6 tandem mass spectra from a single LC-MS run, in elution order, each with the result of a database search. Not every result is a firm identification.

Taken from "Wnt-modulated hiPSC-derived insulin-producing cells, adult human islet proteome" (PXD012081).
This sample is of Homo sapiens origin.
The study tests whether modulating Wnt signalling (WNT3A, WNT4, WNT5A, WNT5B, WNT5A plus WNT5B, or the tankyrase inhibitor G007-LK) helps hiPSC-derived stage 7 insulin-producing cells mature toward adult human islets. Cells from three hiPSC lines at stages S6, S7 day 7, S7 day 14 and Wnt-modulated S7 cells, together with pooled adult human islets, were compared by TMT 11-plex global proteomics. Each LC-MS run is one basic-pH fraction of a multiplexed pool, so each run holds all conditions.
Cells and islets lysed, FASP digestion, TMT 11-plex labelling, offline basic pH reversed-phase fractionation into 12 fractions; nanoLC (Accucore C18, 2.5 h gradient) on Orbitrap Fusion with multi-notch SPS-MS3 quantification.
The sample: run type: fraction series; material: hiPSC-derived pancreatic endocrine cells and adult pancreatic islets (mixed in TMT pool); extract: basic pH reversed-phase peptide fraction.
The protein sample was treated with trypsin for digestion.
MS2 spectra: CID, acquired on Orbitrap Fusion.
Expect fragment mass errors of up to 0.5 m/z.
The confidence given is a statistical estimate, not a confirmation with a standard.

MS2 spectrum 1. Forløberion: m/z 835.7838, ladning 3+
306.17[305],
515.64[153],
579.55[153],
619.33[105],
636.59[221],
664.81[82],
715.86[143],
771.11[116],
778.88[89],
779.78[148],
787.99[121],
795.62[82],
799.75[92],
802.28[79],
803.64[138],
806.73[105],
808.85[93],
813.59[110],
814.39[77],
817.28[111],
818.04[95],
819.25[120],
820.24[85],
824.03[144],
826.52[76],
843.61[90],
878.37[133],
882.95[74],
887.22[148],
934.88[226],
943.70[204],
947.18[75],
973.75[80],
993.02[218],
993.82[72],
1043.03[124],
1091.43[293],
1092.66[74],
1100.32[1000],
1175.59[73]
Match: (tmt)-K(tmt)AGGQEQNGTQQSIVVDMR via the M+1 peak [high, 99%]
Explained peaks: 306.17 y2 | 619.33 y5 | 819.25 y7 | 515.64 b6^2 | 579.55 b7^2 | 636.59 b8^2 | 664.81 b9^2 | 715.86 b10^2 | 779.78 b11^2 | 843.61 b12^2 | 887.22 b13^2 | 943.70 b14^2 | 993.02 b15^2 | 1043.03 b16^2 | 1100.32 b17^2 | 802.28 y7-NH3

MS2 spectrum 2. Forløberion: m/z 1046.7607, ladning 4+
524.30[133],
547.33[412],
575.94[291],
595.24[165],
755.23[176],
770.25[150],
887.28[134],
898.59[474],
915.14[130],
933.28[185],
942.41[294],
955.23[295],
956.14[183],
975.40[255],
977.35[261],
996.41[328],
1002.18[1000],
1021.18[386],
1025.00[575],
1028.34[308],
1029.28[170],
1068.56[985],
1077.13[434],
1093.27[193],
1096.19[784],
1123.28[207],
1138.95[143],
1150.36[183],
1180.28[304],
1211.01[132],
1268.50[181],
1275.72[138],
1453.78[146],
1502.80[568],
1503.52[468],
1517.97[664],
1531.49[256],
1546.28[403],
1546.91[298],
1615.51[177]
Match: (tmt)-AGEP(ox)GLQGPAGP(ox)P(ox)GEK(tmt)GEP(ox)GDDGPSGAEGPP(ox)GPQGLAGQR [very low, 30%]
Explained peaks: 996.41 y10 | 1093.27 y11 | 547.33 y11^2 | 1150.36 y12 | 575.94 y12^2 | 1025.00 y22^2 | 1502.80 y29^2 | 1002.18 y29^3 | 1531.49 y30^2 | 1021.18 y30^3 | 1615.51 y32^2 | 1077.13 y32^3 | 1096.19 y33^3 | 1138.95 y34^3 | 770.25 b6 | 955.23 b8 | 1123.28 b10 | 1180.28 b11 | 975.40 b16^2 | 1068.56 b18^2 | 1211.01 b21^2 | 1268.50 b22^2 | 1517.97 b28^2 | 1546.28 b29^2 | 956.14 b8 13C

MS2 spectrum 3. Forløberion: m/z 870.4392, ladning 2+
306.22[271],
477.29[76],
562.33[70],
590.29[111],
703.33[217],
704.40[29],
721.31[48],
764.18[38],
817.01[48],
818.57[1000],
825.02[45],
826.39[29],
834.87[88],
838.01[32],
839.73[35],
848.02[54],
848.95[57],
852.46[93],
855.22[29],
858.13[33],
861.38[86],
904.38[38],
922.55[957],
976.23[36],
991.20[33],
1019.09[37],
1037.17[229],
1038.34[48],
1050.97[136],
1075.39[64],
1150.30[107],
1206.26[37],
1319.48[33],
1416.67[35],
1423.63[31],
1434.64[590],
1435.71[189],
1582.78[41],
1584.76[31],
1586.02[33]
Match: (tmt)-SC(cam)ILN(deam)GTVMLDMR [high, 99%]
Explained peaks: 306.22 y2 | 764.18 y6 | 922.55 y8 | 1037.17 y9 | 1150.30 y10 | 1423.63 y12 | 477.29 b2 | 590.29 b3 | 703.33 b4 | 818.57 b5 | 976.23 b7 | 1075.39 b8 | 1319.48 b10 | 1434.64 b11 | 904.38 y8-H2O | 1416.67 b11-H2O | 562.33 a3 | 861.38 p-H2O^2 | 704.40 b4 13C | 1038.34 y9 13C | 1435.71 b11 13C

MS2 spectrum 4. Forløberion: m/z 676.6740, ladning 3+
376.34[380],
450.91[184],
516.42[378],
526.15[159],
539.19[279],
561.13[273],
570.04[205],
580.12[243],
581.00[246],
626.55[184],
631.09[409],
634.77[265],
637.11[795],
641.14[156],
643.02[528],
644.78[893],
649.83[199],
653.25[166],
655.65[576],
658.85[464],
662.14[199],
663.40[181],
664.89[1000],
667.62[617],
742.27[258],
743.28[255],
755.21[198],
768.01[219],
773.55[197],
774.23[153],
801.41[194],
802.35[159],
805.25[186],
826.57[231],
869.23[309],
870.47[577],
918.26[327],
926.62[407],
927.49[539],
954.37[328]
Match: (tmt)-MN(deam)DLTIIQTTQGFC(cam)R [medium, 65%]
Explained peaks: 539.19 y4 | 869.23 y7 | 805.25 b5 | 918.26 b6 | 516.42 b7^2 | 580.12 b8^2 | 631.09 b9^2 | 774.23 b12^2 | 927.49 b14^2 | 768.01 y6 or y13-H2O^2

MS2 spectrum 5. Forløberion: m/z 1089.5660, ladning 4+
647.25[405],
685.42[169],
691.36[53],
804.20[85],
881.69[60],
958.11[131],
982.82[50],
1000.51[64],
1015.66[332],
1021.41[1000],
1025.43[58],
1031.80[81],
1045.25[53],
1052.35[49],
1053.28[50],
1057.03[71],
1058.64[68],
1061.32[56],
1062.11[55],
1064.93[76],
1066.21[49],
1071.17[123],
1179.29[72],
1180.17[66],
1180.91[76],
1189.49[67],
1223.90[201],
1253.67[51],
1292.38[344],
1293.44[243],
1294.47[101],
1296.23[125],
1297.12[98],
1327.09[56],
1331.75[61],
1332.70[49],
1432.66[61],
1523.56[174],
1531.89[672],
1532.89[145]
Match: (tmt)-NAEFLTC(cam)NIPTSNASNNM(ox)VTTEK(tmt)VENGQEPVIK(tmt) via the M+2 peak [medium, 75%]; else (tmt)-NAEFLTC(cam)NIPTSN(deam)ASNNM(ox)VTTEK(tmt)VENGQEPVIK(tmt) via the M+1 peak [very low, 5%]
A deamidated peptide is hard to tell from a heavier isotope of the unmodified one.
Explained peaks under the best match: 685.42 y4 | 1015.66 y14^2 | 1064.93 y15^2 | 1296.23 y19^2 | 1331.75 y20^2 | 1021.41 y24^3 | 804.20 b5 | 1179.29 b8 | 1292.38 b9 | 1180.17 b8 13C | 1293.44 b9 13C

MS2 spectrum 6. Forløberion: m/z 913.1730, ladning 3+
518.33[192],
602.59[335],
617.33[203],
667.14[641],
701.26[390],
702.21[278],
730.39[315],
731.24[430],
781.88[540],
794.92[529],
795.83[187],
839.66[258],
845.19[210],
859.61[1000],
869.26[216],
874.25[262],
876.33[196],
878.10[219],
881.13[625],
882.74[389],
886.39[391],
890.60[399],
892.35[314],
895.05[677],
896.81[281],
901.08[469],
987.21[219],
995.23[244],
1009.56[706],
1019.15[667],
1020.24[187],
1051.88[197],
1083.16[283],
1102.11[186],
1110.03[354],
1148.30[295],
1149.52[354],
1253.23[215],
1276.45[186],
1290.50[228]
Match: (tmt)-K(tmt)SSLLSEEQQETSTLVETIR via the M+1 peak [high, 99%]
Explained peaks: 617.33 y5 | 730.39 y6 | 1019.15 y9 | 1148.30 y10 | 1276.45 y11 | 874.25 b4 | 987.21 b5 | 794.92 b10^2 | 859.61 b11^2 | 1110.03 b16^2 | 995.23 b14-NH3^2 or b14-H2O^2 | 1051.88 b15-NH3^2 or b15-H2O^2 | 1020.24 y9 13C